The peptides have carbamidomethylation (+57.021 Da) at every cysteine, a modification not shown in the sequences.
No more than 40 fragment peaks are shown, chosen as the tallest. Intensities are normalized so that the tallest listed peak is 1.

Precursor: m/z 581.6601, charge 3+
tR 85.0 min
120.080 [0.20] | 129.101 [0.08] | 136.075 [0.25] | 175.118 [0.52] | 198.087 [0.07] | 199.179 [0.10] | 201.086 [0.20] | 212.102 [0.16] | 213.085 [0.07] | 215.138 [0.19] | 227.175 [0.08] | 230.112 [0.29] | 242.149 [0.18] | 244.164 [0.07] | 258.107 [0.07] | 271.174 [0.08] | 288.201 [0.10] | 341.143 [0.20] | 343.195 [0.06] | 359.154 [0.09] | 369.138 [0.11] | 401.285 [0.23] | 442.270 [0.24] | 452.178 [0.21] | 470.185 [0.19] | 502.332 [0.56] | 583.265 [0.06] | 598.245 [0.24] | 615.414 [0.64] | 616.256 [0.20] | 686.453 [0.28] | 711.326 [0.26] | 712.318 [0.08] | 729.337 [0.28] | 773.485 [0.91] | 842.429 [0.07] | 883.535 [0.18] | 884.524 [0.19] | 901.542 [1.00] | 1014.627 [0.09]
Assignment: EGAETQLIQSALTLLR
Probability correct: 0.99
Mods: none | Elemental formula: C75H131N21O26 | Calculated mass: 1741.9574 Da | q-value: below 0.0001 | Protein: Uncharacterized protein (PHATRDRAFT_38174, B7G553) | Location: 606-621 | Measured neutral mass: 1741.958 Da
Peak assignments: 175.118 -> y1 +R | 288.201 -> y2 +L | 401.285 -> y3 +L | 502.332 -> y4 +T | 615.414 -> y5 +L | 686.453 -> y6 +A | 773.485 -> y7 +S | 901.542 -> y8 +Q | 1014.627 -> y9 +I | 258.107 -> b3 +EGA | 616.256 -> b6 +ETQ | 729.337 -> b7 +L | 842.429 -> b8 +I | 271.174 -> y2-NH3 | 883.535 -> y8-H2O | 884.524 -> y8-NH3 | 442.270 -> y8-H2O^2 | 369.138 -> b4-H2O | 470.185 -> b5-H2O | 598.245 -> b6-H2O | 711.326 -> b7-H2O | 712.318 -> b7-NH3 | 230.112 -> a3 | 199.179 -> internal LI-CO | 201.086 -> internal AE | 215.138 -> internal LT | 227.175 -> internal LI | 242.149 -> internal QL | 341.143 -> internal ETQ-H2O | 343.195 -> internal TQL | 359.154 -> internal ETQ

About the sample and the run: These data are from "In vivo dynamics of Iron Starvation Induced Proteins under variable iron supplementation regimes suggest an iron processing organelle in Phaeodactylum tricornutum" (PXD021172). Taxon: Phaeodactylum tricornutum. Conditions of this sample: material: cells. Protein digestion was performed with trypsin. MS/MS acquired on Q Exactive Plus.